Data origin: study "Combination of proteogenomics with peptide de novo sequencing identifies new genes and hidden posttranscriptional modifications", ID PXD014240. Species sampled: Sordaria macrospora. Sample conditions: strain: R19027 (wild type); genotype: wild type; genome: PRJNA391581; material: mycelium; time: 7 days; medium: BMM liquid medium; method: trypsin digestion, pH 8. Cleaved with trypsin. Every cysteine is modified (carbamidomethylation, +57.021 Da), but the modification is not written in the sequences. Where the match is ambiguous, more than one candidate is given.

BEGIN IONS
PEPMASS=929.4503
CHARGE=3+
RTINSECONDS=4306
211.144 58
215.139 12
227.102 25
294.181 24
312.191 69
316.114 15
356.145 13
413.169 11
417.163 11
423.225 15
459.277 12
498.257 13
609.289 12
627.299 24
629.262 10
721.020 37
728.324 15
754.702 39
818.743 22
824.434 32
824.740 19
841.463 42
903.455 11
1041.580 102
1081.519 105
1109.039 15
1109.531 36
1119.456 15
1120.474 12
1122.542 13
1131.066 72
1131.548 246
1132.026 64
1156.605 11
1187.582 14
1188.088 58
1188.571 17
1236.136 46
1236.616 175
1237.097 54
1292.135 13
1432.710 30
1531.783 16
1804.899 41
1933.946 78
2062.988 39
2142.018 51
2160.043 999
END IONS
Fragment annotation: 2160.043 -> y19; 1041.580 -> y10; 1933.946 -> y17; 312.191 -> int(PIT); 211.144 -> int(PI); 2142.018 -> y19-18; 841.463 -> y8; 1804.899 -> y16; 2062.988 -> y18; 824.434 -> y8-17; 1432.710 -> y13; 227.102 -> int(EP); 627.299 -> b6; 294.181 -> int(PIT-18); 1531.783 -> y14; 728.324 -> int(PEECLV); 316.114 -> b3; 1187.582 -> y21^2+; 1292.135 -> y23-17^2+; 356.145 -> int(EEP); 1122.542 -> y20-17^2+; 459.277 -> y4; 215.139 -> int(IT); 609.289 -> b6-18; 1156.605 -> y11; 413.169 -> b4; 629.262 -> int(PEECL)
Peptide candidates:
1) GEEPITPEECLVFEDSIPGVEAGRR [99%]
Modified residues: only the fixed ones | Error: +2.2 ppm | Bonds covered: 12 of 24 | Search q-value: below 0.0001 | Precursor neutral mass: 2785.329 Da | Order taken from the database: G1-E3, I5-T6, C10-L11, F13-E14, S16-I17, P18-E21, A22-R25